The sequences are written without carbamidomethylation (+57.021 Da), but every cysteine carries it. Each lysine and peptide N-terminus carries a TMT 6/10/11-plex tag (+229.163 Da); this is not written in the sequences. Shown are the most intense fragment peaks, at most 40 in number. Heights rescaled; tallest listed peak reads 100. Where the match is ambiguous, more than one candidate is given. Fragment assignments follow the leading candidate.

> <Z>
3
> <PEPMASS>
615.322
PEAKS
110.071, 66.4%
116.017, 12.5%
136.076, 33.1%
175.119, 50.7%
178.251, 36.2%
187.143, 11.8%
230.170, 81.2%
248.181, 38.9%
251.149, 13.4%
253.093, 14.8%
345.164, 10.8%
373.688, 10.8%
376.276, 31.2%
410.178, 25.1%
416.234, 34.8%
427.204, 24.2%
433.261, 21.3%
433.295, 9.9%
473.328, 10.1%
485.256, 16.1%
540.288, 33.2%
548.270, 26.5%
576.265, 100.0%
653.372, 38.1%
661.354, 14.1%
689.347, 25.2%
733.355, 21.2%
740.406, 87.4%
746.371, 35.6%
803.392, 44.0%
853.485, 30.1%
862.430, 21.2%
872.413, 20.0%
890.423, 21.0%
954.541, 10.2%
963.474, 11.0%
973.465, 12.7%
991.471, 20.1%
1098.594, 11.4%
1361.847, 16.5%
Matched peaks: 175.12 (y1 +R), 427.20 (y3 +HD), 540.29 (y4 +L), 653.37 (y5 +L), 740.41 (y6 +S), 853.49 (y7 +L), 954.54 (y8 +T), 1098.59 (y10 +GS), 416.23 (b2 +GE), 576.27 (b3 +C), 689.35 (b4 +L), 746.37 (b5 +G), 803.39 (b6 +G), 890.42 (b7 +S), 991.47 (b8 +T), 410.18 (y3-NH3), 872.41 (b7-H2O), 973.47 (b8-H2O), 548.27 (a3), 661.35 (a4), 862.43 (a7), 963.47 (a8), 251.15 (int LH), 253.09 (int HD), 110.07 (imm(H)), 230.17 (tag ion)
What it could be:
#1 GECLGGSTLSLLHDR (confidence 0.99)
Modifications: only the fixed ones
Formula: C74[13C]4H131N22[15N]O26S
Theoretical neutral mass: 1842.9461 Da
Intensity explained: 76%
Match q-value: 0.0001
From protein: Gamma-tubulin complex component 2 (TUBGCP2, Q9BSJ2)
Taxon: Homo sapiens
Stretches of unproven order: G1-E2, H13-D14

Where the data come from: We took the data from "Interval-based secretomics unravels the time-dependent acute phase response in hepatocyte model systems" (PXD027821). The specimen is from Homo sapiens. Enzyme: trypsin. Run on Q Exactive.